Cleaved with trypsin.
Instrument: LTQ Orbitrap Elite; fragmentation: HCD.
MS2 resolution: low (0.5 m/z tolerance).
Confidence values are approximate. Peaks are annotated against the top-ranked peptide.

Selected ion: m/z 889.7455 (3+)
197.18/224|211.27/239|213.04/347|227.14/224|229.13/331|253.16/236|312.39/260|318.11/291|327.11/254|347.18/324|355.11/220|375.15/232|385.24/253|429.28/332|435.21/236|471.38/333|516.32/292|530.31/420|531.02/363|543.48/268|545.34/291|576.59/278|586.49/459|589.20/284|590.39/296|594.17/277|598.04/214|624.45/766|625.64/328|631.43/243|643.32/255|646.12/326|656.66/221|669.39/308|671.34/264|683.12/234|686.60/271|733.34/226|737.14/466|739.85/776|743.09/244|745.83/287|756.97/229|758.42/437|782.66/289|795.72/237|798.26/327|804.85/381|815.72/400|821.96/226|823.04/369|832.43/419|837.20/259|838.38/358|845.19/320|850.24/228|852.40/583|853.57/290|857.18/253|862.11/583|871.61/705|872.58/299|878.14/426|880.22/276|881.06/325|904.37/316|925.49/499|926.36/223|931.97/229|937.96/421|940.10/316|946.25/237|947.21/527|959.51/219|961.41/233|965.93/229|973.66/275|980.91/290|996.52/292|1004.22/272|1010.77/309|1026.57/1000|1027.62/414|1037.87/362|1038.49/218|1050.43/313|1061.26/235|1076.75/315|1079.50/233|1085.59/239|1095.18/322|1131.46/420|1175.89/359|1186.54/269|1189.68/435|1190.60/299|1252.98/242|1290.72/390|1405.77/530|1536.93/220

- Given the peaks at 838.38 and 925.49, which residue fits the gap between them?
  The interval measures 87.11 and matches serine (S), residue mass 87.03.

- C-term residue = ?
  Lysine, written K.

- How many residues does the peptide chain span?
  Peptide length = 24 residues.

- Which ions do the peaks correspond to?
  624.45 y5+; 838.38 y7+; 925.49 y8+; 1026.57 y9+; 1189.68 y10+; 1290.72 y11+; 646.12 y11++; 1405.77 y12+; 1536.93 y13+; 804.85 y14++; 586.49 b6+; 733.34 b7+; 832.43 b8+; 531.02 b10++; 1131.46 b11+; 739.85 b14++; 965.93 b18++; 1079.50 b20++; 625.64 y5+ M+1; 926.36 y8+ M+1; 1027.62 y9+ M+1; 1190.60 y10+ M+1

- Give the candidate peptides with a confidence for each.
  GVKDDAFVNNAMDTYTSTLNFTDK
Assignment confidence: 0.99
Competing matches: n/a

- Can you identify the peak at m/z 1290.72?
  That peak, m/z 1290.72, is y11+: the last 11 residues (TYTSTLNFTDK), charge 1+.

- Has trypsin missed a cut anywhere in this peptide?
  1 missed, following K3.

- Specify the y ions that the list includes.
  y5, y7, y8, y9, y10, y11, y12, y13 and y14.

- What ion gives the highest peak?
  m/z 1026.57 is labelled y9+, which refers to the last 9 residues (TSTLNFTDK), charge 1+.